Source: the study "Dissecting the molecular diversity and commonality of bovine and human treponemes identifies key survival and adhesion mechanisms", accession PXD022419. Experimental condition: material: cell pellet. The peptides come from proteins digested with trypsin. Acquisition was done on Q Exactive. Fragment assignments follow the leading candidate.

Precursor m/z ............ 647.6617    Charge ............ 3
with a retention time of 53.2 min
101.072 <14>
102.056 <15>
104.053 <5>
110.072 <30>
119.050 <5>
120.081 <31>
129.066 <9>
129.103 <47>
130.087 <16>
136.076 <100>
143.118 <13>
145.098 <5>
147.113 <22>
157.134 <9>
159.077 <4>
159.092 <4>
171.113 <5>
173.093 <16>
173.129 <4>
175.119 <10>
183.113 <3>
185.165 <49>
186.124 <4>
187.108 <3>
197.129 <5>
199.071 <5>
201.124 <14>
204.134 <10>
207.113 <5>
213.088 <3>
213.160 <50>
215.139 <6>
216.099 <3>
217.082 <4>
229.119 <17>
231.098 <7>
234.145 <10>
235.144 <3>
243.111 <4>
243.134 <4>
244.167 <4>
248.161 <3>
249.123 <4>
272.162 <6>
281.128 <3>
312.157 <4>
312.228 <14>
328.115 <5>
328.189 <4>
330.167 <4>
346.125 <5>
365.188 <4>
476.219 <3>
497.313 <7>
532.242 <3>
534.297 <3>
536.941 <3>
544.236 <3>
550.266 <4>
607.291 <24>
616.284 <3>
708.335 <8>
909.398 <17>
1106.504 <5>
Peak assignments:
136.076: imm. Y
213.160: b2
185.165: a2
129.103: y1-H2O
607.291: y6
147.113: y1
909.398: y9
229.119: internal LD
130.087: y1-NH3
102.056: imm. E
312.228: b3
201.124: internal LD-CO
101.072: imm. Q
234.145: y2
708.335: y7
231.098: internal TE
328.115: internal DTE-H2O
104.053: imm. M
346.125: internal DTE
199.071: internal DT-H2O
550.266: y5
328.189: internal VLD
217.082: internal DT
243.111: internal GGQ
159.077: internal TG
365.188: y3
312.157: internal LDT-H2O
330.167: internal LDT
213.088: internal TE-H2O
216.099: internal NT
476.219: y4-NH3
Best candidate: VLVLDTEVYSNTGGQMSK [99%]
Calculated monoisotopic mass: 1939.9561 Da; Mass error: +3.7 ppm; Explained intensity: 68%; Order not fixed by the main ion series: V1-L2, L4-Y9, S10-N11, G14-Q15